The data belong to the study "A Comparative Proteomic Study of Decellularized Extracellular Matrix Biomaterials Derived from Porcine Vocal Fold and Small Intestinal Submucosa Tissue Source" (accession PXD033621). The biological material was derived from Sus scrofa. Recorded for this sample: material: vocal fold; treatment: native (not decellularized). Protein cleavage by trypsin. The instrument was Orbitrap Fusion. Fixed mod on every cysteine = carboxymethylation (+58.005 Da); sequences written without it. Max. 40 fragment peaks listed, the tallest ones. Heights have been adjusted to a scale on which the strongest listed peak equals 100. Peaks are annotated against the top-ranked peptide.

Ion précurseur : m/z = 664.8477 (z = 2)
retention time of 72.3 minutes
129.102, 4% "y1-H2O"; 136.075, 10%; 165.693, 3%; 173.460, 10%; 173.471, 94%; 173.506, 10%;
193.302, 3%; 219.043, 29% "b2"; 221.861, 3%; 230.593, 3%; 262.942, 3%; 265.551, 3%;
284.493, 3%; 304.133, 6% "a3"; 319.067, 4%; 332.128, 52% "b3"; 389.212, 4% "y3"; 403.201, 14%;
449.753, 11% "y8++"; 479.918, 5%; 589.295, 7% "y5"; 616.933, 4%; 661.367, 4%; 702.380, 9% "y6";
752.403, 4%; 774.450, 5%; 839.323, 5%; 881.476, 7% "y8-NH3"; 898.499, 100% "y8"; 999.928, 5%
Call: CGLVPVLAENQK [secure]
Modifications: only the fixed ones
Formula: C57H97N15O19S
Bond coverage: 6 of 11
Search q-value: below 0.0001
Order taken from the database: C1-G2, P5-V6, A8-E9, N10-K12